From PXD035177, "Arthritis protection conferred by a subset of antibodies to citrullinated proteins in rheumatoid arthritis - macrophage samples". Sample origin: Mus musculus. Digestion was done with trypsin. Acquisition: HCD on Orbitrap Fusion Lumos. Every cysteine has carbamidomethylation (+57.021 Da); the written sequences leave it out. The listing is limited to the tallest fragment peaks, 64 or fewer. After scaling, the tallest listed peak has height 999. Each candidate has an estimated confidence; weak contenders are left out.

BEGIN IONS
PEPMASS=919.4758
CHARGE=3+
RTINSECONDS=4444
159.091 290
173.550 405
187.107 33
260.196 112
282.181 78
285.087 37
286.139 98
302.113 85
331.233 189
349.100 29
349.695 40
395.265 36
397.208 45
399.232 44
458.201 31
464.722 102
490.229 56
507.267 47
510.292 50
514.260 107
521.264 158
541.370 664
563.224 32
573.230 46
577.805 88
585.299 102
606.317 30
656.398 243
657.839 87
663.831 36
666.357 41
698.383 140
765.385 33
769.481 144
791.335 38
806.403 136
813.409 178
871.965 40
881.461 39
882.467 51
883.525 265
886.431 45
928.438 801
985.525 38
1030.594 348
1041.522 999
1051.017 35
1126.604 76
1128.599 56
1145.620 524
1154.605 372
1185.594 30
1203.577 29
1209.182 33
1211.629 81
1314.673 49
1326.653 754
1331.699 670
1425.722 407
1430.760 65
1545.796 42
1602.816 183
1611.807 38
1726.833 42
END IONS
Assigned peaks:
m/z 260.196: y2 +LK
m/z 331.233: y3 +A
m/z 541.370: y5 +PI
m/z 656.398: y6 +D
m/z 769.481: y7 +L
m/z 883.525: y8 +N
m/z 1030.594: y9 +F
m/z 1145.620: y10 +D
m/z 1331.699: y11 +W
m/z 666.357: y11^2
m/z 1430.760: y12 +V
m/z 1545.796: y13 +D
m/z 1602.816: y14 +G
m/z 399.232: b3 +RIE
m/z 514.260: b4 +D
m/z 585.299: b5 +A
m/z 698.383: b6 +L
m/z 349.695: b6^2
m/z 813.409: b7 +D
m/z 928.438: b8 +D
m/z 464.722: b8^2
m/z 1041.522: b9 +L
m/z 521.264: b9^2
m/z 1154.605: b10 +I
m/z 577.805: b10^2
m/z 1211.629: b11 +G
m/z 606.317: b11^2
m/z 1326.653: b12 +D
m/z 663.831: b12^2
m/z 1425.722: b13 +V
m/z 1611.807: b14 +W
m/z 806.403: b14^2
m/z 1726.833: b15 +D
m/z 1051.017: b18^2 +FNL
m/z 1128.599: y10-NH3
m/z 1314.673: y11-NH3
m/z 657.839: y11-NH3^2
m/z 1126.604: a10
m/z 282.181: PIA internal
m/z 286.139: IGD internal
m/z 302.113: WD internal
m/z 395.265: PIAL internal
m/z 397.208: DPIA internal
m/z 458.201: GDVW internal
m/z 490.229: DFNL internal
m/z 563.224: WDFN internal
m/z 159.091: immonium W
Likeliest peptide: RIEDALDDLIGDVWDFNLDPIALK
Estimated probability: 99%
Other possibilities: none close
Modifications: none
Elemental formula: C125H194N30O40
Bond coverage: 19 of 23
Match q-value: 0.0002